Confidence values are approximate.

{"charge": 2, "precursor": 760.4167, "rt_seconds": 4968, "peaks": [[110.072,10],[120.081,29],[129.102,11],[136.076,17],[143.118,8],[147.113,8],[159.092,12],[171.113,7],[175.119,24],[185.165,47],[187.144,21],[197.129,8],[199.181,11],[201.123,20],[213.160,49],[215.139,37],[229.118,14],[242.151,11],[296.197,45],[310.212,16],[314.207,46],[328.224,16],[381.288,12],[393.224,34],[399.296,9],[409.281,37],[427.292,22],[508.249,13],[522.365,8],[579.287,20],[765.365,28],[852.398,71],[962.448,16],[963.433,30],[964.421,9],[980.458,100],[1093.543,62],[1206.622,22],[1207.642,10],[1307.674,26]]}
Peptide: VLTLIQSWADAFR
Assignment confidence: near certain, 99%
Elemental formula: C71H110N18O19
Precursor error: -0.4 ppm
Intensity explained: 86%
Bonds covered: 10 of 12
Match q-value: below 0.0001
Protein: Target of myb1 membrane trafficking protein (TOM1, A0A3Q1MAL1)
Organism: Bos taurus
Neutral mass: 1518.819 Da
Order not shown by the fragments: V1-L2, A11-F12
Fragment matches:
y8: 980.458
y7: 852.398
y9: 1093.543
b2: 213.160
a2: 185.165
b3: 314.207
b3-H2O: 296.197
int(LT): 215.139
b4-H2O: 409.281
y3: 393.224
y8-NH3: 963.433
immonium F: 120.081
y6: 765.365
y11: 1307.674
y1: 175.119
b4: 427.292
y10: 1206.622
int(LT-CO): 187.144
y5: 579.287
y8-H2O: 962.448
int(LTL): 328.224
int(LTL-H2O): 310.212
y4: 508.249
immonium W: 159.092
int(IQ): 242.151
a4: 399.296
int(LT-H2O): 197.129
b5-H2O: 522.365

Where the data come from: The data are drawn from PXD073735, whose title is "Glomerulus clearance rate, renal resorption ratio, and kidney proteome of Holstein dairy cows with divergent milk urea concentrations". Sample: Bos taurus. Conditions of this sample: strain: German Holstein; material: kidney cortex and medulla; medium: total mixed ration, 15% crude protein. Digest: trypsin. Analysis was carried out on Q Exactive HF.